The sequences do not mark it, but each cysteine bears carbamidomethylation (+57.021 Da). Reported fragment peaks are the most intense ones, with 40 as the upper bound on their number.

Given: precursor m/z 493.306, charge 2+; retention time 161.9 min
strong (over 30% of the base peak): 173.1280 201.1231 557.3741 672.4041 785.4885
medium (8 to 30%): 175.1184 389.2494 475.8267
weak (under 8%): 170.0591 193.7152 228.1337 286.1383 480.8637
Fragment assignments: 173.1280 is a(2), 175.1184 is y(1), 201.1231 is b(2), 286.1383 is internal LDG, 557.3741 is y(5), 672.4041 is y(6), 785.4885 is y(7)
Sequences that fit:
* SLLDGLLVR - very high, 99%
PTMs: none
Molecular formula: C44H80N12O13
Calculated monoisotopic mass: 984.5968 Da
Backbone bonds with an ion: 4 of 8
Protein: ATP synthase gamma chain (atpG, Q9HT19)
Organism: Pseudomonas aeruginosa
Neutral mass: 984.597 Da

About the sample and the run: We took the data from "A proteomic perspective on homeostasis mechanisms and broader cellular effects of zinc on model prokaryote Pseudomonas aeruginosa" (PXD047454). The origin of the sample is Pseudomonas aeruginosa PAO1. Conditions of this sample: material: cells; medium: M9 minimal medium; time: 16 h (mid-log phase). Protein cleavage by trypsin. Source instrument: Q Exactive.